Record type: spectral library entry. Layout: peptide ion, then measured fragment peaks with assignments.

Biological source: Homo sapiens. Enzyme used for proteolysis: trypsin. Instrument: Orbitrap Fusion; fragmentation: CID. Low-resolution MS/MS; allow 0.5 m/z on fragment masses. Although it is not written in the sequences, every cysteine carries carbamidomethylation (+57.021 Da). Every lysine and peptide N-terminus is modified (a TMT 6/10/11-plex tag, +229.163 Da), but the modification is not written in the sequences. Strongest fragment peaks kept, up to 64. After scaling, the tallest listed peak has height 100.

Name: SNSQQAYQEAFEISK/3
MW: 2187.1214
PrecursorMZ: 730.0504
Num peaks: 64
329.2 2
376.4 39 y1
377.4 6 y1+i
423.4 2
427.4 6
463.4 42 y2
464.4 10 y2+i
477.4 2
505.1 4
540.4 2
569.1 2
576.4 17 y3
577.7 5
605.3 3
624.7 2
633.6 23 b9²⁺
636.6 3
643.2 3
646.4 2 b4
660.1 2
669.1 31 b10²⁺
672.4 2 y9²⁺
677.1 12
686.5 2
687.6 2
694.4 4
695.3 3
698.6 8
703.9 4
705.4 9 y4
706.5 5 y4+i
709.0 9
710.9 2
712.5 4
714.3 11
716.1 6
718.7 14
721.5 5
742.8 29 b11²⁺
768.2 2
774.5 4 b5
787.2 2
792.9 2
798.2 4
799.5 2
807.2 63 b12²⁺
831.4 2
832.4 2
845.4 6 b6
846.5 2 b6+i
852.4 5 y5
853.4 2 y5+i
863.8 71 b13²⁺
898.4 14 b14-H2O²⁺ or b14-NH3²⁺
907.3 100 b14²⁺
923.3 2
1008.2 9
1009.3 6
1136.2 3
1137.2 2
1265.3 3
1266.3 2
1336.4 4 b10
1337.5 3 b10+i
Confidence: 99%